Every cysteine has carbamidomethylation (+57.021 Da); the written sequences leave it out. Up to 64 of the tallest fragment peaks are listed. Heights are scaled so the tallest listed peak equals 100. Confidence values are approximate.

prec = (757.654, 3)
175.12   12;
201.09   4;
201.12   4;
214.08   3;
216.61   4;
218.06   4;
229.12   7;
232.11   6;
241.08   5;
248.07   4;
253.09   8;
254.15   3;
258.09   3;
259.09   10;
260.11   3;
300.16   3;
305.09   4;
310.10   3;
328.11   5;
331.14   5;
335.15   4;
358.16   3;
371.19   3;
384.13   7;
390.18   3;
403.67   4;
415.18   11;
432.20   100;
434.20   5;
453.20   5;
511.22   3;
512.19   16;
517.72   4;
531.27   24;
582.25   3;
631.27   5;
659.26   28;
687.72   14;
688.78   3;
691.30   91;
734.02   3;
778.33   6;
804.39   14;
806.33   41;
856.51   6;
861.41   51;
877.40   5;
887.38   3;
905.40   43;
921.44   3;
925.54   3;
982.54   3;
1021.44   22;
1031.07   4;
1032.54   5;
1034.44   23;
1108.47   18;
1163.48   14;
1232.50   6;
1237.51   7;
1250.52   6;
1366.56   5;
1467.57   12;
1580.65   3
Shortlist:
  DHMQFFVEESCGICVPCR (prob. 0.99)
Molecular formula: C95H143N27O30S4
Monoisotopic mass: 2269.9377 Da
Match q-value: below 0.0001
Protein: NAD-reducing hydrogenase HoxS subunit alpha (hoxF, P22317)
Position in protein: 489-506
Protein's organism: Cupriavidus necator
Neutral mass: 2269.940 Da
Order not shown by the fragments: D1-H2
Peak assignments:
m/z 175.12: y1
m/z 201.12: internal VE-CO
m/z 216.61: y3^2
m/z 218.06: internal CG
m/z 229.12: internal VE
m/z 232.11: internal MQ-CO
m/z 241.08: internal EE-H2O
m/z 248.07: internal SC
m/z 253.09: b2
m/z 258.09: internal PC
m/z 259.09: internal EE
m/z 260.11: internal MQ
m/z 305.09: internal SCG
m/z 331.14: internal CGI
m/z 335.15: y2
m/z 358.16: internal VEE
m/z 384.13: b3
m/z 403.67: b6^2
m/z 415.18: y3-NH3
m/z 432.20: y3
m/z 453.20: b7^2
m/z 511.22: y8^2
m/z 512.19: b4
m/z 517.72: b8^2
m/z 531.27: y4
m/z 582.25: b9^2
m/z 631.27: a5
m/z 659.26: b5
m/z 691.30: y5
m/z 778.33: a6
m/z 804.39: y6
m/z 806.33: b6
m/z 861.41: y7
m/z 877.40: a7
m/z 887.38: b7-H2O
m/z 905.40: b7
m/z 1021.44: y8
m/z 1034.44: b8
m/z 1108.47: y9
m/z 1163.48: b9
m/z 1232.50: b10-H2O
m/z 1237.51: y10
m/z 1250.52: b10
m/z 1366.56: y11
m/z 1467.57: b12
m/z 1580.65: b13

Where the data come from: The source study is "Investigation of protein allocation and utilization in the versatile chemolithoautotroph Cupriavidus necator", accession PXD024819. Sample species: Cupriavidus necator H16. Recorded for this sample: strain: H16 (DSM 428); genome: GCA_000009285.2; material: whole cells; setting: chemostat steady state; medium: minimal medium, ammonium limitation (fructose carbon source); dilution rate: 0.20 per hour. Proteins were subjected to digestion with trypsin. Spectra from Q Exactive HF, fragmentation method HCD.